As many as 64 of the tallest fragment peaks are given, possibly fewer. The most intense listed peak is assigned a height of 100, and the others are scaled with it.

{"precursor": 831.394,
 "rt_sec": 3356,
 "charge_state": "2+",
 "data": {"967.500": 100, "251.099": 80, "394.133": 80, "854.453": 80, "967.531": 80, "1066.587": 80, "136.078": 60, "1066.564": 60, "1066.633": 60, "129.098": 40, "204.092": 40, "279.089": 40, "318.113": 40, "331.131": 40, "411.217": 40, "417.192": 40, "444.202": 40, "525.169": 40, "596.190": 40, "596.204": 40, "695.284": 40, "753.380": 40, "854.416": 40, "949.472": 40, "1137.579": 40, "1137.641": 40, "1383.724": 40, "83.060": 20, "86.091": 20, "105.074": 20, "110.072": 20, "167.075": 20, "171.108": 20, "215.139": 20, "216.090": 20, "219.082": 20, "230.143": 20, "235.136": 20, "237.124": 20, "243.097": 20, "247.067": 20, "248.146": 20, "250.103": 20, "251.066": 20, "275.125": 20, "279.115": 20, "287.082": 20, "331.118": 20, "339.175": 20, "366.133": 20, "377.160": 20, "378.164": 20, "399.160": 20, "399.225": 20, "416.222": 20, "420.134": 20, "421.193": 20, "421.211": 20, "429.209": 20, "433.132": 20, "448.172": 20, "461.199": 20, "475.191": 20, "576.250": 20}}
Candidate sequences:
  DYDMAVITNDIYTK 90%
Elemental formula: C73H112N16O26S | Calculated monoisotopic mass: 1660.7654 Da | Share of listed intensity explained: 29% | Bonds covered: 6 of 13 | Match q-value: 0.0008 | From protein: Urease accessory protein UreG (ureG, Q09066) | Location: 28-41 | Species: Helicobacter pylori | Order taken from the database: D1-M4, N9-I11, Y12-K14
Marked peaks: 411.217 [y3], 753.380 [y6], 854.416 [y7], 967.500 [y8], 1066.587 [y9], 525.169 [b4], 596.204 [b5], 695.284 [b6], 251.099 [a2], 366.133 [a3], 318.113 [internal DMA], 136.078 [imm. Y]

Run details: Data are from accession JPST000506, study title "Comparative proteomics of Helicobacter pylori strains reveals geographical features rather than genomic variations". Cleaved with trypsin.